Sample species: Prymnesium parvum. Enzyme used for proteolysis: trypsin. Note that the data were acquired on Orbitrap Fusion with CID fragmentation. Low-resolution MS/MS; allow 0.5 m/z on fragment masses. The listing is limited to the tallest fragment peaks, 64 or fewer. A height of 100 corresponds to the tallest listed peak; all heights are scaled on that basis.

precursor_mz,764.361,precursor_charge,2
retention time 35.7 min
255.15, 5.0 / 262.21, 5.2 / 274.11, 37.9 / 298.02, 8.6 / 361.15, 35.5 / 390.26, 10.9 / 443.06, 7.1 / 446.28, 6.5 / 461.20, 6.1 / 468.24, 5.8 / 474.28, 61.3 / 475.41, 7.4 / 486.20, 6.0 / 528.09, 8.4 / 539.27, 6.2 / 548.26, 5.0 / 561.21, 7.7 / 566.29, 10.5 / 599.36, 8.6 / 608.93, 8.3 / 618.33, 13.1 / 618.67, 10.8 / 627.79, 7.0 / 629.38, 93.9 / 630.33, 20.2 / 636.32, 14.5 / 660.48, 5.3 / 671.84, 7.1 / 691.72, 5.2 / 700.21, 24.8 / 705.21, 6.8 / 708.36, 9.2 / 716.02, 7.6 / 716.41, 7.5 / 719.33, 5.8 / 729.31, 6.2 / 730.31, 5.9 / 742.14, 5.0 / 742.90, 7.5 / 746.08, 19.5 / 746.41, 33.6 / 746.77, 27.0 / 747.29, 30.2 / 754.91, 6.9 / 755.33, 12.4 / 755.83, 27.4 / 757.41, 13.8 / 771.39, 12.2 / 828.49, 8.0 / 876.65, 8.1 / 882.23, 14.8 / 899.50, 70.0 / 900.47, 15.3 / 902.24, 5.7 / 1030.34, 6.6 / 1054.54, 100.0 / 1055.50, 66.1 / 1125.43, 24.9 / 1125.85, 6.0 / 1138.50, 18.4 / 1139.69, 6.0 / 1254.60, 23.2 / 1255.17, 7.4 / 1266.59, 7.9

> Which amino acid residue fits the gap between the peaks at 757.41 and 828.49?
Peak-to-peak difference 71.08; matches alanine (A), residue mass 71.04.

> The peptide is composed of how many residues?
It contains 15 residues.

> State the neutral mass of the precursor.
1526.707 Da, the result of (m/z minus 1.00728) times 2.

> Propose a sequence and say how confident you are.
LC(+57.02)EAPEAQPAAGASR (very strong)

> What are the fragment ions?
  1054.54 y11
  629.38 y7
  899.50 b8
  1055.50 y11 iso1
  474.28 b4
  274.11 b2
  1125.43 y12
  700.21 b6
  1254.60 y13
  630.33 y7 iso1
  1138.50 b11
  900.47 b8 iso1
  757.41 y8
  755.33 precursor-H2O²⁺
  771.39 b7
  390.26 y4
  528.09 y11²⁺
  828.49 y9
  1266.59 b13
  475.41 b4 iso1
  627.79 y13²⁺
  446.28 a4
  461.20 y5
  1139.69 b11 iso1
  262.21 y2

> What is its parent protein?
Armadillo-like helical domain-containing protein (AB1Y20_000903, A0AB34KAG6), residues 329 to 343.

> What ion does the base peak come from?
Assignment for m/z 1054.54: y11, i.e. the last 11 residues (PEAQPAAGASR), charge 1+.

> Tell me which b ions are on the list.
b2, b4, b6, b7, b8, b11 and b13.

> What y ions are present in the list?
y2, y4, y5, y7, y8, y9, y11, y12 and y13.